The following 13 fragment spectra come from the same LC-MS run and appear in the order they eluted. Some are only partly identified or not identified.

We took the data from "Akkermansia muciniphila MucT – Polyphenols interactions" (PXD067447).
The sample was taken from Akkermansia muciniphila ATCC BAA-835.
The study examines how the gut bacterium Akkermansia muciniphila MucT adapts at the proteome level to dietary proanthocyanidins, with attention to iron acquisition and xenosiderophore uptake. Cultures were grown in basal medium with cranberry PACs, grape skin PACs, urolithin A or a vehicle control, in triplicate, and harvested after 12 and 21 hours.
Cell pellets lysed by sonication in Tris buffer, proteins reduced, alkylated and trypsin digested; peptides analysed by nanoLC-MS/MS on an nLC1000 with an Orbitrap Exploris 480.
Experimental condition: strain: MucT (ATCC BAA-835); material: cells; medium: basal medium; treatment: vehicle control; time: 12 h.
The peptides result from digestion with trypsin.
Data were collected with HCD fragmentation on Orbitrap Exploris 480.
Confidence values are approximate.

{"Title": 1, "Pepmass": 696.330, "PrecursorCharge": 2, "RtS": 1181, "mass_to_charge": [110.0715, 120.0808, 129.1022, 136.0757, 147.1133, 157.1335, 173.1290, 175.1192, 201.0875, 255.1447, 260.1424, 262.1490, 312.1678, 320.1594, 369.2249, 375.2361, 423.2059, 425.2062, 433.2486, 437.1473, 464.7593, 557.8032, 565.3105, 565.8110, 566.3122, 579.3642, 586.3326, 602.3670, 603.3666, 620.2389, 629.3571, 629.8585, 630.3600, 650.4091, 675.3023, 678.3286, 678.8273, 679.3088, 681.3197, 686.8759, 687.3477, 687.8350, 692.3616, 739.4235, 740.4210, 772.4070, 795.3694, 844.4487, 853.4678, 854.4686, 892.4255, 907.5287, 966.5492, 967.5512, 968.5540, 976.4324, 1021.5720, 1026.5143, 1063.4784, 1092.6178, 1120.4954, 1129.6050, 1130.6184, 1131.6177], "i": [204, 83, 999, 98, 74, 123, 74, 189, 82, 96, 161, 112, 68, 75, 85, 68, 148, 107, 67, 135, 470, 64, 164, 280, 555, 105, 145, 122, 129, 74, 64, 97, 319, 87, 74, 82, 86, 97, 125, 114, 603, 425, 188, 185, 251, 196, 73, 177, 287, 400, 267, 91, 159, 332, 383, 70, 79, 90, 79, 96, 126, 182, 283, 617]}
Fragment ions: 464.7593 = y8(2+); 772.4070 = y7; 175.1192 = y1; 586.3326 = y6; 1120.4954 = b10; 255.1447 = y2-17; 1026.5143 = y9-17; 1063.4784 = b9; 620.2389 = b5; 976.4324 = b8; 312.1678 = y3-17
Hits:
  SSC[+71.0371]DRWGLSGPR [0.40]

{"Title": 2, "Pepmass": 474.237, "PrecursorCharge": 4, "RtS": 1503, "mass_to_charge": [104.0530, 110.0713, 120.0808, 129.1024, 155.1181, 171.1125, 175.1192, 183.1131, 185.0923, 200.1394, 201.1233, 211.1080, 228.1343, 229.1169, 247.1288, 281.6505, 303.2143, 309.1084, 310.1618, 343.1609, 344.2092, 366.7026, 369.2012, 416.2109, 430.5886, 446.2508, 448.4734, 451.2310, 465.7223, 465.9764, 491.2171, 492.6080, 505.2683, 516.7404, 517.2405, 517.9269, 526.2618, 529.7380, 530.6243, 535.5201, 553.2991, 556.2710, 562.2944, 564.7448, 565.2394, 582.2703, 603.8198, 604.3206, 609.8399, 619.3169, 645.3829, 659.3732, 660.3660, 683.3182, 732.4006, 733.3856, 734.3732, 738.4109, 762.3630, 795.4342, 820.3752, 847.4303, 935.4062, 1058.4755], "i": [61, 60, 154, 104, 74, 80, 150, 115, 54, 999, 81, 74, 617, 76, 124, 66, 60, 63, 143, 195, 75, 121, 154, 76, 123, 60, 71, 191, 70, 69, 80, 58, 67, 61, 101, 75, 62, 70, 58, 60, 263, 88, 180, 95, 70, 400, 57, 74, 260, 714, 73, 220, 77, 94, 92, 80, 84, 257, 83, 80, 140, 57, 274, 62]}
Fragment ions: 200.1394 = a2; 619.3169 = y6; 228.1343 = b2; 343.1609 = b3; 562.2944 = y5; 120.0808 = imm. F; 310.1618 = y6(2+); 366.7026 = y7(2+); 129.1024 = y1-18; 732.4006 = y7; 556.2710 = y15(3+); 201.1233 = internal LD-28; 171.1125 = internal IG; 229.1169 = internal LD; 517.9269 = y14(3+); 211.1080 = b2-17; 505.2683 = y4; 281.6505 = y5(2+); 526.2618 = y10(2+); 303.2143 = y2; 847.4303 = y8
Hits:
  NLDGC[+71.0371]RIGFDLGGSDRK [0.70]

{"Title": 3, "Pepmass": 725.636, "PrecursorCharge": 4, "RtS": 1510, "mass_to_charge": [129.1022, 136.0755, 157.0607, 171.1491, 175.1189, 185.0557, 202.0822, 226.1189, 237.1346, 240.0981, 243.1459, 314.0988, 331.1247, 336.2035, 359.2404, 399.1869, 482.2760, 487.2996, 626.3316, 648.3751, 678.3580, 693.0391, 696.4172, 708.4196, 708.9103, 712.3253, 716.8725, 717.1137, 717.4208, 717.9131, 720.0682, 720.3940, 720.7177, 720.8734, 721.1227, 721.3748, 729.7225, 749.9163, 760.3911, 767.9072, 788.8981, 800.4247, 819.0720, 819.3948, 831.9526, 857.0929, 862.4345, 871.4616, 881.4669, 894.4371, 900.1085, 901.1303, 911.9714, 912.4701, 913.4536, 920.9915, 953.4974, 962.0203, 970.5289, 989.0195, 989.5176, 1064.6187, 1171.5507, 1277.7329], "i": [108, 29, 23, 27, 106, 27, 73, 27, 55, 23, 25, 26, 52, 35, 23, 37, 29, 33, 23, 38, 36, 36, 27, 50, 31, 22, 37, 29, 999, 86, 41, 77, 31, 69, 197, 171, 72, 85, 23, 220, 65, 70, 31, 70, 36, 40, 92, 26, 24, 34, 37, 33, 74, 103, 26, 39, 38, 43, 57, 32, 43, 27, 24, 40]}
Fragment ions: 721.1227 = precursor-18(4+); 721.3748 = precursor-17(4+); 175.1189 = y1; 912.4701 = y18(2+) 13C; 862.4345 = y17(2+); 911.9714 = y18(2+); 788.8981 = y16(2+); 989.5176 = y10; 901.1303 = y26(3+); 171.1491 = a2; 760.3911 = y15(2+)
Hits:
  VVKQVHSN[+0.9840]AIVFGGTDRTLGIGAGQMSR [0.45]
  VVKQVHSNAIVFGGTDRTLGIGAGQMSR with an M+1 precursor [0.30]
  VVKQ[+0.9840]VHSNAIVFGGTDRTLGIGAGQMSR [0.15]

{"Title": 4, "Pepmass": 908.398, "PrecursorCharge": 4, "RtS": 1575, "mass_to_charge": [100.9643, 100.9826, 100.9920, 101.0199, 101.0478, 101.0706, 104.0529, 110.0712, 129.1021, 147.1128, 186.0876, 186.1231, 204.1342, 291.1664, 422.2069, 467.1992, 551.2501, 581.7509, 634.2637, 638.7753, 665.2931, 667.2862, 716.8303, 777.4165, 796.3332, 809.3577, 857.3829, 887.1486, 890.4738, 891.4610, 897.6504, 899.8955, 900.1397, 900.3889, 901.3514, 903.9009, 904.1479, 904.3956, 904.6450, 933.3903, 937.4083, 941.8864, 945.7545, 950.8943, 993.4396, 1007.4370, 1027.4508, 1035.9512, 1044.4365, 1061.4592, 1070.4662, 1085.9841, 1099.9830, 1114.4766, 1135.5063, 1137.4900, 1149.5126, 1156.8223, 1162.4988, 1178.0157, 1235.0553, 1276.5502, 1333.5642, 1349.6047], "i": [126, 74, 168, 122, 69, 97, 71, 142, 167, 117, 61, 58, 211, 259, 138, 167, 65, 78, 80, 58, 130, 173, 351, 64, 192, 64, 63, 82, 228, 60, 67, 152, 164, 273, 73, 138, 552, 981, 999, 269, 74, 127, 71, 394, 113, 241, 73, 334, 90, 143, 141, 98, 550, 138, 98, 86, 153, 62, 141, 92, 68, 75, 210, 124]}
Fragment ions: 904.6450 = precursor-17(4+) 13C2; 904.3956 = precursor-17(4+) 13C; 904.1479 = precursor-17(4+); 1099.9830 = b19(2+); 950.8943 = b16(2+); 716.8303 = y13(2+); 1035.9512 = b18(2+); 933.3903 = y8; 291.1664 = y3; 1007.4370 = b17(2+); 204.1342 = y2; 1333.5642 = y12; 796.3332 = y7; 667.2862 = y12(2+); 129.1021 = y1-18; 467.1992 = y8(2+); 1149.5126 = b20(2+); 1061.4592 = y9; 110.0712 = imm. H; 1070.4662 = b28(3+); 1162.4988 = y10; 422.2069 = y4; 903.9009 = precursor-18(4+); 665.2931 = y6; 941.8864 = b16-18(2+); 1349.6047 = b24(2+); 147.1128 = y1; 101.0706 = imm. Q; 1178.0157 = b21(2+); 1044.4365 = y9-17; 634.2637 = b16(3+); 581.7509 = y10(2+); 1276.5502 = y11; 1027.4508 = b27(3+); 104.0529 = imm. M; 945.7545 = b25(3+); 1235.0553 = b22(2+); 551.2501 = y5; 809.3577 = y15(2+); 857.3829 = b23(3+); 186.0876 = internal GQ; 638.7753 = y11(2+); 186.1231 = y2-18
Hits:
  M[+15.9949]PSGEIRRFNEDCYCT[-18.0106]IGQVGNTQHMNEMSGK [0.30]
  M[+15.9949]PS[-18.0106]GEIRRFNEDCYCTIGQVGNTQHMNEMSGK [0.15]
  M[+15.9949]PSGEIRRFNE[-18.0106]DCYCTIGQVGNTQHMNEMSGK [0.15]
  M[+15.9949]PSGE[-18.0106]IRRFNEDCYCTIGQVGNTQHMNEMSGK [0.15]

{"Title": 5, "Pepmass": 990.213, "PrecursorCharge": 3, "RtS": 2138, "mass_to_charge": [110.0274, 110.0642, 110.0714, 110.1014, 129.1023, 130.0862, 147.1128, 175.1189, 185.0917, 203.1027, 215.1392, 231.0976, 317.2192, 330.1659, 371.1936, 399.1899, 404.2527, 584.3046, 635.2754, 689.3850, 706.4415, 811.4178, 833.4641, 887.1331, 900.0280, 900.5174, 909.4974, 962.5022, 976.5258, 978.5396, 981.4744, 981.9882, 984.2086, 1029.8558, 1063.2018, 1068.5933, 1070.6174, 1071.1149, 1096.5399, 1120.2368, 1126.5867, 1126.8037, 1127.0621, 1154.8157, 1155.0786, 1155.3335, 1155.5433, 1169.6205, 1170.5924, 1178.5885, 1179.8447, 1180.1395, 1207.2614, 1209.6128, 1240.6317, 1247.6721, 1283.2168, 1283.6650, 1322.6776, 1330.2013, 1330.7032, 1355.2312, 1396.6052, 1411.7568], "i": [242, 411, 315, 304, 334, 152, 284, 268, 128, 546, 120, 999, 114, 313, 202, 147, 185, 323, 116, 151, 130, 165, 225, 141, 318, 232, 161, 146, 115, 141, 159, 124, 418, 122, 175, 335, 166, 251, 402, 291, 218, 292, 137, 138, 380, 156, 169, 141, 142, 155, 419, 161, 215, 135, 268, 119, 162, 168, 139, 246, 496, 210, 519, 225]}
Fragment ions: 984.2086 = precursor-18(3+); 1068.5933 = b18(2+); 129.1023 = y1-18; 900.0280 = y16(2+); 147.1128 = y1; 1071.1149 = y19(2+) 13C; 833.4641 = y8; 1411.7568 = b25(2+); 1355.2312 = b24(2+); 371.1936 = b3; 404.2527 = y4; 1070.6174 = y19(2+); 909.4974 = y24(3+); 130.0862 = y1-17; 1170.5924 = b10; 215.1392 = a2; 1247.6721 = b21(2+); 317.2192 = y3
Hits:
  LEQLTEDLLDRTRKPVLDC[+71.0371]IAASGLK [0.40]

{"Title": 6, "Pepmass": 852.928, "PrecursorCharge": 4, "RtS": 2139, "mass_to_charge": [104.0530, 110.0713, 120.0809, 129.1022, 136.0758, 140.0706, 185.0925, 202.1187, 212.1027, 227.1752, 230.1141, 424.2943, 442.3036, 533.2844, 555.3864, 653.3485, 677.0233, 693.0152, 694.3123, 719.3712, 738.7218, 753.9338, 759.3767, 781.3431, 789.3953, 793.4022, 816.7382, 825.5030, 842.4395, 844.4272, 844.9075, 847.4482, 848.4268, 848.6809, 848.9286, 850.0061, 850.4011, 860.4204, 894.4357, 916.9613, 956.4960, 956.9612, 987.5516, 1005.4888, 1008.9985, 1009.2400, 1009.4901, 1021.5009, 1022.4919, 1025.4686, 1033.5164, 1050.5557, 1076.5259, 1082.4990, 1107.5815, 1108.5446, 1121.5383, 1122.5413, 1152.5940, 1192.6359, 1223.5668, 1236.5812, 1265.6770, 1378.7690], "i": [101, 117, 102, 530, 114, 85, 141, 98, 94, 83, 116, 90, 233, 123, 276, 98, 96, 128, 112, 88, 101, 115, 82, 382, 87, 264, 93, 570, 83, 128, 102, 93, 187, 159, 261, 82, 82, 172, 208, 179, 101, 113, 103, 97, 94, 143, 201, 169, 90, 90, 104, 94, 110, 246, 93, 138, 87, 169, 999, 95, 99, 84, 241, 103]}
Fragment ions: 781.3431 = y7; 848.9286 = precursor-17(4+) 13C; 1082.4990 = y10; 894.4357 = y8; 848.4268 = precursor-18(4+); 1122.5413 = b10-17; 848.6809 = precursor-17(4+); 110.0713 = imm. H; 956.9612 = y18-17(2+); 694.3123 = y6; 120.0809 = imm. F; 956.4960 = y18-18(2+); 104.0530 = imm. M; 738.7218 = b20(3+); 653.3485 = b17(3+); 677.0233 = b18(3+); 1192.6359 = b22(2+); 1050.5557 = b19(2+); 1107.5815 = b20(2+); 1025.4686 = y9
Hits:
  LWGEKPAIEN[+0.9840]PKDHVELAANLGMISFEDGAR [0.60]
  LWGEKPAIENPKDHVELAAN[+0.9840]LGMISFEDGAR [0.10]

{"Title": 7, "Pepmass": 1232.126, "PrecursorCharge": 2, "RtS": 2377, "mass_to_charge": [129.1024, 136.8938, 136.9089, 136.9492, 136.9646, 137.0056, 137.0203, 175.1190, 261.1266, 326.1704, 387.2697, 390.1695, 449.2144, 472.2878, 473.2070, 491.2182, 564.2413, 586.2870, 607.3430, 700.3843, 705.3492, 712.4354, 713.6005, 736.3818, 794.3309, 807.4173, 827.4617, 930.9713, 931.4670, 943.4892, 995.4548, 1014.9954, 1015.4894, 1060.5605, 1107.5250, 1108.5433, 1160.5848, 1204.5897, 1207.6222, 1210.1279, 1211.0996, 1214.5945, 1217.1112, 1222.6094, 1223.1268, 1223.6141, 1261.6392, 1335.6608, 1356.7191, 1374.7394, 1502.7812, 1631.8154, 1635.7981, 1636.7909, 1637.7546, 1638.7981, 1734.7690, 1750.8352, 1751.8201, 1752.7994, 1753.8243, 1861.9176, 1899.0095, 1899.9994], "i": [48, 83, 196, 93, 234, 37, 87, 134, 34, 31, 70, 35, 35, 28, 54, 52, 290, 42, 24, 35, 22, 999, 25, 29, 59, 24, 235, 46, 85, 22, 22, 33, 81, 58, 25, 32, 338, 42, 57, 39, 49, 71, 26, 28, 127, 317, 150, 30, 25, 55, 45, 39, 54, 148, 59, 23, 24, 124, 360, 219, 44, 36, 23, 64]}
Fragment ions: 712.4354 = y6; 1751.8201 = b15; 1223.6141 = precursor-17(2+); 564.2413 = b4; 827.4617 = y7; 1636.7909 = b14; 175.1190 = y1; 1223.1268 = precursor-18(2+); 387.2697 = y3; 1899.9994 = y17; 794.3309 = b6; 449.2144 = b3; 326.1704 = internal PVE; 1335.6608 = b11; 1107.5250 = b9; 1356.7191 = y12; 1734.7690 = b15-17
Hits:
  RYEDTESLIN[+0.9840]LSVDDPVELVR [0.60]
  RYEDTESLINLSVDDPVELVR with an M+1 precursor [0.15]

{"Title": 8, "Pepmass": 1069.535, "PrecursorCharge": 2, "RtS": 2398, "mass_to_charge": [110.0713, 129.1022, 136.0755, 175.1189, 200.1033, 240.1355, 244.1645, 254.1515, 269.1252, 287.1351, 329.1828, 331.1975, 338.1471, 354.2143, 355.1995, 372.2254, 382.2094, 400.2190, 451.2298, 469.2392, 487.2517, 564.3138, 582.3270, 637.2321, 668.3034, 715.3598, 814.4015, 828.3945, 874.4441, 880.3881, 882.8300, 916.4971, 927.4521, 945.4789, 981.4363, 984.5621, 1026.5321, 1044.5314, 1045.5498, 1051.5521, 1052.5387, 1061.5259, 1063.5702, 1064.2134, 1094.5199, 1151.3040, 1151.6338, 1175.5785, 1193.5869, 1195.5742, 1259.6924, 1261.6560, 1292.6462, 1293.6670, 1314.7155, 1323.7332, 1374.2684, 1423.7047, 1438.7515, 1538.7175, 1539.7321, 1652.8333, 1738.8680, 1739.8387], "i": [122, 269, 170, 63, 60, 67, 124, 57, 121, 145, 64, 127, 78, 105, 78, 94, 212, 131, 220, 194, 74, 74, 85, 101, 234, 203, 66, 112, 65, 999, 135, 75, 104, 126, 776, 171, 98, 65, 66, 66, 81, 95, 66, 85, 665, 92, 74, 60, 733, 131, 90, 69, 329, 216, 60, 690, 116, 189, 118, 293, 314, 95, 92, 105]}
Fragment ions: 880.3881 = y7; 981.4363 = y8; 1193.5869 = y10; 1094.5199 = y9; 1292.6462 = y11; 1539.7321 = y13 13C; 1538.7175 = y13; 129.1022 = y1-18; 668.3034 = y5; 382.2094 = b5-18; 715.3598 = b8; 469.2392 = b6-18; 1423.7047 = y12; 136.0755 = imm. Y; 287.1351 = b4; 400.2190 = b5; 331.1975 = y3; 945.4789 = b10; 244.1645 = y2; 269.1252 = b4-18; 828.3945 = b9-18; 927.4521 = b10-18; 637.2321 = internal PDC[+71.0371]YS; 1026.5321 = b11-18; 372.2254 = a5; 582.3270 = b7-18; 487.2517 = b6; 1044.5314 = b11; 329.1828 = internal AGSL; 1175.5785 = y10-18; 200.1033 = b3
Hits:
  AAGSLSIDMVVLTPDC[+71.0371]YSPK [0.75]

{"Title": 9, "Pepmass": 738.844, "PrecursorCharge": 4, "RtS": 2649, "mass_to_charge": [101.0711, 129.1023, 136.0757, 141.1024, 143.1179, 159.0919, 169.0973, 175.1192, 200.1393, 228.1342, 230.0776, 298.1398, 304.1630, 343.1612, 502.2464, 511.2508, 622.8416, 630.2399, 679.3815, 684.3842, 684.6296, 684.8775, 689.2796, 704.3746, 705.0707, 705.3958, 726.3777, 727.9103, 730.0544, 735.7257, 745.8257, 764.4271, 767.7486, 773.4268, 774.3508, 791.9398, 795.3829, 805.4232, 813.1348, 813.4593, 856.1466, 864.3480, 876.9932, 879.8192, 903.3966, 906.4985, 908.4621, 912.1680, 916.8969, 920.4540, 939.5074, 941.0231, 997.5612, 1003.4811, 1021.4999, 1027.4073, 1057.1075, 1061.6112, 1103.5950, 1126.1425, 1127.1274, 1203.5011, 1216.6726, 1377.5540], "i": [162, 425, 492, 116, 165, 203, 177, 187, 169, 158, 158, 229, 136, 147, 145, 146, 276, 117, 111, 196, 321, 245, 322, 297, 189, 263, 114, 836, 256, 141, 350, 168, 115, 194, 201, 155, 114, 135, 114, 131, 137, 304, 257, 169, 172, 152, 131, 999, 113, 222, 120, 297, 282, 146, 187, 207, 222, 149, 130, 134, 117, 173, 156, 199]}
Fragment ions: 745.8257 = y12(2+); 689.2796 = y11(2+); 704.3746 = b6; 920.4540 = b8; 774.3508 = y6; 1377.5540 = y11; 175.1192 = y1; 1021.4999 = b9; 1203.5011 = y10; 903.3966 = y7; 343.1612 = internal DNI; 1003.4811 = b9-18; 511.2508 = b9(2+); 502.2464 = b9-18(2+); 805.4232 = b7; 916.8969 = y15(2+)
Hits:
  TARDFLTDTVDNIIC[+71.0371]DNAETTEHMR [0.40]

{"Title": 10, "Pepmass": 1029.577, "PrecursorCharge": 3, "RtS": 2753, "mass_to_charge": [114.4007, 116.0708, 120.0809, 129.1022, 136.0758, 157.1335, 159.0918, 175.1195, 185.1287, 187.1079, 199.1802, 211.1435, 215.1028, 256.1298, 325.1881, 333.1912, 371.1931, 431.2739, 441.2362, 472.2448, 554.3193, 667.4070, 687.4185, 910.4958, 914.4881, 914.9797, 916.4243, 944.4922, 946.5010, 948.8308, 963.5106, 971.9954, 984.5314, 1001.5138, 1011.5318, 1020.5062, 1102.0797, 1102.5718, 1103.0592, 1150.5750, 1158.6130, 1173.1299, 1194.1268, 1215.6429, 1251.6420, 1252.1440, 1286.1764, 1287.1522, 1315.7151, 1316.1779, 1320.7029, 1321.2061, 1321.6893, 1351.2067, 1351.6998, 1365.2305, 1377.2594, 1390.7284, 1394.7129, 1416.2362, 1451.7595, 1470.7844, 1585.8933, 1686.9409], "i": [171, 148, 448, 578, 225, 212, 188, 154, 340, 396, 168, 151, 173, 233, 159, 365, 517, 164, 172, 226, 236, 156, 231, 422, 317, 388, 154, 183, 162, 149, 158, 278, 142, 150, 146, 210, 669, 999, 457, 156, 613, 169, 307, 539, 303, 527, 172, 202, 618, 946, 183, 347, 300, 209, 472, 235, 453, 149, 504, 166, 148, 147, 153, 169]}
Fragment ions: 1102.5718 = b20(2+) 13C; 1102.0797 = b20(2+); 1158.6130 = b21(2+); 129.1022 = y1-18; 1215.6429 = b22(2+); 1351.6998 = y23-17(2+); 1377.2594 = b25(2+); 120.0809 = imm. F; 333.1912 = y2; 1321.2061 = b24(2+) 13C; 136.0758 = imm. Y; 1351.2067 = y23-18(2+); 159.0918 = imm. W; 1320.7029 = b24(2+); 325.1881 = internal LNP
Hits:
  VVPARYFSNDGSIEIVRAEVLNPLLWK with an M+1 precursor [0.60]

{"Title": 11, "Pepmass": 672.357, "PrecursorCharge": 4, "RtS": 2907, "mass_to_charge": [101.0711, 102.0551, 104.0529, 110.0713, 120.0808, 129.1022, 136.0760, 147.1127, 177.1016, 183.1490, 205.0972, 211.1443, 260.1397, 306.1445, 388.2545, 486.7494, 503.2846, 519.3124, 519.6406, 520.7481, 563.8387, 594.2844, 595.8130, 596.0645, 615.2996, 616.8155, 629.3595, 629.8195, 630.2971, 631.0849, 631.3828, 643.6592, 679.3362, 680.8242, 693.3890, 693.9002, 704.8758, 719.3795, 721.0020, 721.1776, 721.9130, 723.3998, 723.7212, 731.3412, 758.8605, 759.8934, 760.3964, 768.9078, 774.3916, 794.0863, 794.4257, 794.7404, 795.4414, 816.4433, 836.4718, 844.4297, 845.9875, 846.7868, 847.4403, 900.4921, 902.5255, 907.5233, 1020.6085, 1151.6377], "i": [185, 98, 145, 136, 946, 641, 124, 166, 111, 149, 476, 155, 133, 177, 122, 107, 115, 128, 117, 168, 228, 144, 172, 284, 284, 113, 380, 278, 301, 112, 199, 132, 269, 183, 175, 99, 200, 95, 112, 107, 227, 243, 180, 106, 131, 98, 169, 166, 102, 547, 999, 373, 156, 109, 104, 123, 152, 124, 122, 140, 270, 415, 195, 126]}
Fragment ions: 794.4257 = y6; 120.0808 = imm. F; 129.1022 = y1-18; 794.0863 = y20(3+); 205.0972 = b2; 907.5233 = y7; 596.0645 = y20(4+) 13C; 723.3998 = y18(3+); 704.8758 = y12(2+); 631.3828 = y5; 1020.6085 = y8; 101.0711 = imm. Q; 306.1445 = b3; 595.8130 = y20(4+); 760.3964 = y13-17(2+); 147.1127 = y1; 768.9078 = y13(2+); 104.0529 = imm. M; 758.8605 = b14-18(2+); 1151.6377 = y9; 846.7868 = y22(3+); 136.0760 = imm. Y; 388.2545 = y3; 503.2846 = y4; 177.1016 = a2; 816.4433 = y14-18(2+); 102.0551 = imm. E; 759.8934 = y13-18(2+)
Hits:
  FGTPDSRQFIQGAEMILYKDLQK with an M+1 precursor [0.90]

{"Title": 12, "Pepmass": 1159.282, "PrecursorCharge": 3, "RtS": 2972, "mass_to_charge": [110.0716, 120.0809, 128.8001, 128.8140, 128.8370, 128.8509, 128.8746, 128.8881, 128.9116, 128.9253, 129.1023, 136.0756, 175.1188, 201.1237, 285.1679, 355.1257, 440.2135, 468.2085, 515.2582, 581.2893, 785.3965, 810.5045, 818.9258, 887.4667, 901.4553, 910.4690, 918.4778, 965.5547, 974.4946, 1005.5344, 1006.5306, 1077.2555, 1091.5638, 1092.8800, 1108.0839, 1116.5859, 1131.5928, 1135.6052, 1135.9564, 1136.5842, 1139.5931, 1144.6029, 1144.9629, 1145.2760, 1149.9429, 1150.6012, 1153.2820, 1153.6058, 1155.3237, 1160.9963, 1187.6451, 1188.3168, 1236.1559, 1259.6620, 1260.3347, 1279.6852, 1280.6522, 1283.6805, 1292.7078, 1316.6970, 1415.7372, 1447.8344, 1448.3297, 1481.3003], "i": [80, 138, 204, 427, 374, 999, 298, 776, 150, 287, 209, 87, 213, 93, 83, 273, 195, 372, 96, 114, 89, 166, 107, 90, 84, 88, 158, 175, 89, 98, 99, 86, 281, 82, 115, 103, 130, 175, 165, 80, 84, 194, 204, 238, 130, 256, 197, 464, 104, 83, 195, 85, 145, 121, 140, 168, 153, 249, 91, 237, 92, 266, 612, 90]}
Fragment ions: 1153.6058 = precursor-17(3+); 1283.6805 = y21-18(2+); 1316.6970 = y11; 175.1188 = y1; 1153.2820 = precursor-18(3+); 1187.6451 = y10; 1135.6052 = y18-17(2+); 1279.6852 = b22(2+); 918.4778 = y7; 1236.1559 = y20(2+); 1116.5859 = y27(3+); 1006.5306 = b9 13C; 1005.5344 = b9; 515.2582 = b5; 1415.7372 = y12; 1292.7078 = y21(2+); 1481.3003 = y24(2+); 974.4946 = b16(2+); 136.0756 = imm. Y; 901.4553 = y7-17; 285.1679 = b3; 1136.5842 = b19-17(2+)
Hits:
  AGRTETYILPSWIC[+71.0371]RELVEGVLPQVQQYR [0.35]

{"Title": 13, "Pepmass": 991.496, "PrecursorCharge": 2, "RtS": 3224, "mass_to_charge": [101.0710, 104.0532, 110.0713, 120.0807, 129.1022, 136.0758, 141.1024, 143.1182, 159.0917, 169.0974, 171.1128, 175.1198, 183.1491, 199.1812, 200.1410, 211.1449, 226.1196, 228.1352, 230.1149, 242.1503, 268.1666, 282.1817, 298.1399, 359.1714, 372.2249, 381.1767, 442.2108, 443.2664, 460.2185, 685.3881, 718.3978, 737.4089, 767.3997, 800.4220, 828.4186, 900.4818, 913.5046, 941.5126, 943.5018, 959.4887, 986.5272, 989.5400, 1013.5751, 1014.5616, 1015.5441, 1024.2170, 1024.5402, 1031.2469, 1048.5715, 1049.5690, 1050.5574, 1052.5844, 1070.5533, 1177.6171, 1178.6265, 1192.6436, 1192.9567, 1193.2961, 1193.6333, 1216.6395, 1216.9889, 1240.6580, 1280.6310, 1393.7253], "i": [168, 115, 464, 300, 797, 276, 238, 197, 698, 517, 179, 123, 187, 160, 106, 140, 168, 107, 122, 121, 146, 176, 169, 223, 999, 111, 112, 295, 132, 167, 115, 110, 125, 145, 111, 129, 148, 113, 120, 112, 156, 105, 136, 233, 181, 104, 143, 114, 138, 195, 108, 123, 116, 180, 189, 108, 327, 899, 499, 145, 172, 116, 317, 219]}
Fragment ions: 372.2249 = y4; 129.1022 = y1-18; 159.0917 = imm. W; 1280.6310 = y12; 443.2664 = y5; 136.0758 = imm. Y; 1014.5616 = y10; 359.1714 = b3; 1393.7253 = y13; 1178.6265 = y11 13C; 1177.6171 = y11; 282.1817 = internal LAP; 101.0710 = imm. Q; 226.1196 = internal PAG; 685.3881 = y7; 913.5046 = y9; 800.4220 = y8; 460.2185 = b4; 442.2108 = b4-18
Hits:
  TAWTQLCYTLDELAPAGK with an M+1 precursor [0.99]